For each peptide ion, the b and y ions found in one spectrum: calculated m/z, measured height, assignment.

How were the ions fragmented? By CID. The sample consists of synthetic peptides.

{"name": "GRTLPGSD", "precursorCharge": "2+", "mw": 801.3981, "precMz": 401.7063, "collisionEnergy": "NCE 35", "masses": [134.045, 221.077, 335.188, 375.151, 428.262, 582.336, 669.368], "heights": [105, 105, 473, 841, 999, 105, 368], "ion": ["y1+", "y2+", "b7++", "y4+", "b4+", "b6+", "b7+"]}

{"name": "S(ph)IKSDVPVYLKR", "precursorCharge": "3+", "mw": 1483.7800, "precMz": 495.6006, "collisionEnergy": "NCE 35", "masses": [175.119, 208.653, 281.090, 290.184, 303.214, 339.719, 355.660, 388.245, 404.186, 416.298, 437.779, 453.720, 535.252, 538.809, 579.361, 591.794, 602.856, 611.244, 678.430, 710.312, 775.482, 906.433], "heights": [50, 10, 20, 190, 90, 20, 230, 999, 80, 240, 569, 440, 10, 809, 599, 10, 330, 200, 150, 280, 140, 50], "ion": ["y1+", "y3++", "b2+", "y4++", "y2+", "y5++", "b6++", "y6++", "b7++", "y3+", "y7++", "b8++", "b9++", "y9++", "y4+", "b10++", "y10++", "b5+", "y5+", "b6+", "y6+", "b8+"]}

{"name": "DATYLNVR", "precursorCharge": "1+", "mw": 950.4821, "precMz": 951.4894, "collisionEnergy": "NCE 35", "masses": [388.230, 451.182, 501.314, 564.266, 664.378, 678.309, 765.425, 777.378, 836.462], "heights": [10, 20, 20, 10, 30, 10, 20, 50, 999], "ion": ["y3+", "b4+", "y4+", "b5+", "y5+", "b6+", "y6+", "b7+", "y7+"]}

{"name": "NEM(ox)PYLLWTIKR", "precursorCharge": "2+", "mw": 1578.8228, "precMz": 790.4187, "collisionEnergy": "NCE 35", "masses": [244.093, 391.128, 416.298, 517.346, 546.832, 595.358, 651.244, 668.876, 703.425, 733.397, 764.328, 816.509, 877.412, 929.593, 1092.656, 1189.709, 1336.745], "heights": [70, 139, 46, 186, 46, 93, 46, 581, 325, 70, 93, 256, 70, 116, 46, 999, 46], "ion": ["b2+", "b3+", "y3+", "y4+", "y8++", "y9++", "b5+", "y10++", "y5+", "y11++", "b6+", "y6+", "b7+", "y7+", "y8+", "y9+", "y10+"]}

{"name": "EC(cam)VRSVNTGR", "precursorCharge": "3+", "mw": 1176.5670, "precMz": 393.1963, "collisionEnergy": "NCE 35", "masses": [175.119, 224.119, 232.140, 273.653, 333.188, 366.179, 444.754, 447.231, 524.769, 633.331], "heights": [10, 50, 30, 10, 70, 10, 90, 999, 10, 10], "ion": ["y1+", "y4++", "y2+", "y5++", "y3+", "b6++", "y8++", "y4+", "y9++", "y6+"]}

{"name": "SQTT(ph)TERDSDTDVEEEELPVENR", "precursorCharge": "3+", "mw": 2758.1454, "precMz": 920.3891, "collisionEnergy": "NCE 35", "masses": [289.162, 307.666, 418.204, 442.679, 517.273, 543.709, 601.222, 614.326, 622.294, 651.746, 671.828, 709.259, 727.410, 728.250, 729.341, 758.794, 779.865, 823.315, 856.452, 884.351, 887.836, 952.357, 985.495, 999.378, 1016.879, 1073.421, 1080.980, 1086.410, 1114.537, 1121.947, 1131.504, 1171.481, 1201.437, 1236.003, 1243.580, 1293.024, 1417.511, 1516.580, 1645.622], "heights": [30, 20, 40, 10, 20, 20, 20, 999, 20, 20, 10, 100, 220, 60, 20, 60, 30, 90, 170, 50, 639, 70, 90, 50, 180, 310, 20, 10, 80, 10, 30, 40, 20, 60, 90, 10, 20, 30, 10], "ion": ["y2+", "y5++", "y3+", "b7++", "y4+", "b9++", "b10++", "y5+", "y10++", "b11++", "y11++", "b12++", "y6+", "b6+", "y12++", "b13++", "y13++", "b14++", "y7+", "b7+", "b15++", "b16++", "y8+", "b8+", "b17++", "b18++", "y18++", "b9+", "y9+", "b19++", "y19++", "b20++", "b10+", "b21++", "y10+", "b22++", "b12+", "b13+", "b14+"]}

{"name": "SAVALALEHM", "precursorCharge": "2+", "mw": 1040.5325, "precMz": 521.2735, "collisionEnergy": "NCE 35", "masses": [150.058, 159.076, 258.145, 287.117, 329.182, 357.186, 392.705, 416.160, 442.266, 446.748, 477.758, 513.303, 529.244, 600.281, 626.387, 713.365, 755.430, 784.402, 883.471, 892.489], "heights": [30, 50, 250, 230, 230, 10, 10, 410, 859, 639, 170, 330, 509, 999, 290, 509, 190, 679, 260, 549], "ion": ["y1+", "b2+", "b3+", "y2+", "b4+", "y6++", "y7++", "y3+", "b5+", "b9++", "y9++", "b6+", "y4+", "y5+", "b7+", "y6+", "b8+", "y7+", "y8+", "b9+"]}

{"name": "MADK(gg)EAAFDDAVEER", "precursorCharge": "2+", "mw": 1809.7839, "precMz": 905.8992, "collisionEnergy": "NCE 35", "masses": [304.162, 318.112, 416.187, 417.185, 433.204, 490.720, 526.238, 532.273, 547.235, 560.250, 561.757, 603.310, 604.748, 626.278, 640.267, 689.292, 718.337, 747.347, 754.322, 760.329, 804.860, 818.843, 831.367, 833.364, 840.379, 978.435, 980.432, 1051.469, 1093.462, 1122.506, 1208.489, 1251.549, 1279.526, 1378.594, 1493.687, 1507.637, 1636.680], "heights": [140, 20, 40, 20, 290, 40, 120, 170, 30, 170, 90, 370, 40, 30, 10, 370, 440, 360, 50, 390, 280, 50, 609, 629, 170, 330, 999, 849, 220, 989, 140, 390, 100, 270, 20, 80, 120], "ion": ["y2+", "b3+", "b7++", "y7++", "y3+", "y8++", "y9++", "y4+", "b9++", "b4+", "y10++", "y5+", "b10++", "y11++", "b11++", "b5+", "y6+", "y12++", "b13++", "b6+", "y13++", "b14++", "b7+", "y7+", "y14++", "b8+", "y8+", "y9+", "b9+", "y10+", "b10+", "y11+", "b11+", "b12+", "y12+", "b13+", "b14+"]}